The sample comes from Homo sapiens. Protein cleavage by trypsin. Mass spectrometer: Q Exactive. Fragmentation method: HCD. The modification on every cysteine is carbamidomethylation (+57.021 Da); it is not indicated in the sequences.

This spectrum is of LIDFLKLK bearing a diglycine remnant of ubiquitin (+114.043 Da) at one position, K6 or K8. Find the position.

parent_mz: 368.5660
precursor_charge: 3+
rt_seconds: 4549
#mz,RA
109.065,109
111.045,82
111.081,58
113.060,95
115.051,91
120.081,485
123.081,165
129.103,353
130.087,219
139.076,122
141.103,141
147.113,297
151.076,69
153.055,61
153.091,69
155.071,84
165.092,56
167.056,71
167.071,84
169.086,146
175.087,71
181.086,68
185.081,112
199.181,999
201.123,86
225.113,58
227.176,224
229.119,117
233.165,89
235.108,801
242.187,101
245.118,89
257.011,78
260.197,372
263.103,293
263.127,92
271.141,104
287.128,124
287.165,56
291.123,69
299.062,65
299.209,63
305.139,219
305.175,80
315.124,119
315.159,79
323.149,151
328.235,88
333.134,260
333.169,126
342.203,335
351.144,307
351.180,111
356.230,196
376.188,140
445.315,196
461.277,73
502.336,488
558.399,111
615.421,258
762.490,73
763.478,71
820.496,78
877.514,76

Position of the modification: K6. Written out: LIDFLK[+114.0429]LK. Judged by y1 at 147.113 and y2 at 260.197, the fit is to K6 and not to K8.

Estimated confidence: confident, 99%
Peak assignments:
120.081 immonium F
129.103 y1-H2O
130.087 y1-NH3
147.113 y1
199.181 a2
227.176 b2
242.187 y2-H2O
260.197 y2
342.203 b3
376.188 int IDF
502.336 y3
615.421 y4
762.490 y5
877.514 y6